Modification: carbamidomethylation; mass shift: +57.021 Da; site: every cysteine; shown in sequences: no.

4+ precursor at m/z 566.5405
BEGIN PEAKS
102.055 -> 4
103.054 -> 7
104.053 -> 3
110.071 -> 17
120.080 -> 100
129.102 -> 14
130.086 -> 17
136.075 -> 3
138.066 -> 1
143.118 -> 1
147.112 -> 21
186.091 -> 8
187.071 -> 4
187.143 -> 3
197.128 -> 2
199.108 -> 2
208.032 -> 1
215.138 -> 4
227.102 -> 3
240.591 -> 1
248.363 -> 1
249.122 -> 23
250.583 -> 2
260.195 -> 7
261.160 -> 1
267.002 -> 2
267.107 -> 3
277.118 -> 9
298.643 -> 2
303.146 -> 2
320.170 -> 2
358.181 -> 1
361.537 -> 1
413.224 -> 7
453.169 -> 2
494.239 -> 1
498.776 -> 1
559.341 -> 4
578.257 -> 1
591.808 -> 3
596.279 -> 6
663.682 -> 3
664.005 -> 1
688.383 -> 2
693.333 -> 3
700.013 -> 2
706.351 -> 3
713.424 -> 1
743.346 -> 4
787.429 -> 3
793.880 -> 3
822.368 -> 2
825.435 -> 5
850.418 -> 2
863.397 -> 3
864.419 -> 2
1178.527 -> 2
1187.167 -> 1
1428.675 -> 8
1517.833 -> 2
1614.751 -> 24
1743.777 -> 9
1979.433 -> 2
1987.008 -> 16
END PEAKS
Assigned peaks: 147.112: y1 | 260.195: y2 | 187.143: y3++ | 559.341: y5 | 688.383: y6 | 825.435: y7 | 413.224: y7++ | 1987.008: y17 | 277.118: b2 | 596.279: b4 | 298.643: b4++ | 743.346: b5 | 706.351: b18+++ | 129.102: y1-H2O | 130.086: y1-NH3 | 249.122: a2 | 187.071: int. GE | 199.108: int. PE-CO | 227.102: int. PE | 267.107: int. HE | 320.170: int. YR | 453.169: int. HEGE | 102.055: immonium E | 110.071: immonium H | 120.080: immonium F | 136.075: immonium Y
Best candidate: FEYRFPELGEGLHEGEIIK
Reliability: almost certain
Runners-up: -
Mods: none | Elemental formula: C105H155N25O31 | Theoretical neutral mass: 2262.1321 Da | Backbone bonds with an ion: 9 of 18 | Stretches of unproven order: F1-E2, Y3-R4, P6-L12, G15-E16

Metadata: Proteins were subjected to digestion with trypsin. Tandem mass spectra were obtained on Q Exactive. Processing: isotope clusters collapsed and converted to charge 1; other peaks left as measured.